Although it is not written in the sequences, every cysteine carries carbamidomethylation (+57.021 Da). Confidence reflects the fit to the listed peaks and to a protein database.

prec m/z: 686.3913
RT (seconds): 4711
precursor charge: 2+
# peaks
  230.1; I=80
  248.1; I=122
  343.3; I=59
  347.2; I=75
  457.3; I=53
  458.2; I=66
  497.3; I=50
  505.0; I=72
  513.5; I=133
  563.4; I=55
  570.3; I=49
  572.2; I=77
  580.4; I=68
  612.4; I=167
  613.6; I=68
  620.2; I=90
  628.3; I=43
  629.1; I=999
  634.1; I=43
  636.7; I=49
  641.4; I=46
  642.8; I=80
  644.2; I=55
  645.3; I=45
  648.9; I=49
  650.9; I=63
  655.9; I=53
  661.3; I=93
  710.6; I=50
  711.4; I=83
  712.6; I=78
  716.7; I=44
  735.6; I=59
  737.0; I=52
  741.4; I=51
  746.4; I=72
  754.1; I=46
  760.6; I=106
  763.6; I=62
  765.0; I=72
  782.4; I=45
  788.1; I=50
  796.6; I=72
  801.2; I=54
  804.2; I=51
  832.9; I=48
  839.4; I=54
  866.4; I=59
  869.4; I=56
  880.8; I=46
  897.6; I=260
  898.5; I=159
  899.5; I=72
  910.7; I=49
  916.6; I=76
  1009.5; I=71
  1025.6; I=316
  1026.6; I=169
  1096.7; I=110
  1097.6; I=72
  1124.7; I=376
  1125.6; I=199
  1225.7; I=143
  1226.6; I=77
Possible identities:
* DNLIRVWQVTK | very strong, 99%
Formula: C62H102N18O17 | Share of listed intensity explained: 62% | Protein match: Small ribosomal subunit protein RACK1 (cpc2, Q10281) | Protein's organism: Schizosaccharomyces pombe | Neutral mass: 1370.768 Da | Order not fixed by the main ion series: none
What each peak is: y2 at 248.1 | y3 at 347.2 | y5 at 661.3 | y6 at 760.6 | y7 at 916.6 | y10^2+ at 629.1 | b2 at 230.1 | b5 at 612.4 | b6 at 711.4 | b7 at 897.6 | b8 at 1025.6 | b8^2+ at 513.5 | b9 at 1124.7 | b10 at 1225.7 | y4-H2O at 457.3 | y4-NH3 at 458.2 | y10-H2O^2+ at 620.2 | a9 at 1096.7 | b7 isotope at 898.5 | b8 isotope at 1026.6 | b9 isotope at 1125.6 | b10 isotope at 1226.6

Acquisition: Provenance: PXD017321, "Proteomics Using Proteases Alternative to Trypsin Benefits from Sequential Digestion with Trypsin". organism=Schizosaccharomyces pombe OY26. The fragmentation method was CID, and the measurements were made on LTQ Orbitrap Elite. Fragment m/z values are accurate only to about 0.5.